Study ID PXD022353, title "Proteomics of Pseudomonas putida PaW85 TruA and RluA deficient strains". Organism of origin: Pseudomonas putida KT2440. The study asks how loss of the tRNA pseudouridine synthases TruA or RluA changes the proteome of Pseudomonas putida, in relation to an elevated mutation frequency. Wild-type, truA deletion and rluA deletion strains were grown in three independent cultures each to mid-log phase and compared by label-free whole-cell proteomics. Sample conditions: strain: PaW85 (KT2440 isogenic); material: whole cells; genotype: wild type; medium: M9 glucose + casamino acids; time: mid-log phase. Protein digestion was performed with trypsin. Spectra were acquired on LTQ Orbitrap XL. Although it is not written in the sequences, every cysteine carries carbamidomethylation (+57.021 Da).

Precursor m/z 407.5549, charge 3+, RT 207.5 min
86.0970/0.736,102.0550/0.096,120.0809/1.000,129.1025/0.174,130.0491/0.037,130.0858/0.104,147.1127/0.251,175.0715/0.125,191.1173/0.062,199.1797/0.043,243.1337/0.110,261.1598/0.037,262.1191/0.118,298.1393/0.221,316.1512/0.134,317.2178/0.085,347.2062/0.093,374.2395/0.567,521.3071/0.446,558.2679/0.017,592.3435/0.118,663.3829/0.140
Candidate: DSILEAAFGGIK
P(correct): 99%
Monoisotopic mass: 1219.6449 Da; Explained intensity: 95%; Bonds covered: 7 of 11; Protein match: Succinate--CoA ligase [ADP-forming] subunit alpha (sucD, Q88FB3); Observed mass: 1219.643 Da; Stretches of unproven order: D1-I3, L4-E5, G10-I11
Interpreted peaks:
  147.1127 y1+
  317.2178 y3+
  374.2395 y4+
  521.3071 y5+
  261.1598 y5++
  592.3435 y6+
  663.3829 y7+
  316.1512 b3+
  129.1025 y1-H2O+
  130.0858 y1-NH3+
  298.1393 b3-H2O+
  175.0715 a2+
  243.1337 internal LE
  262.1191 internal FGG
  86.0970 imm(L/I)
  102.0550 imm(E)
  120.0809 imm(F)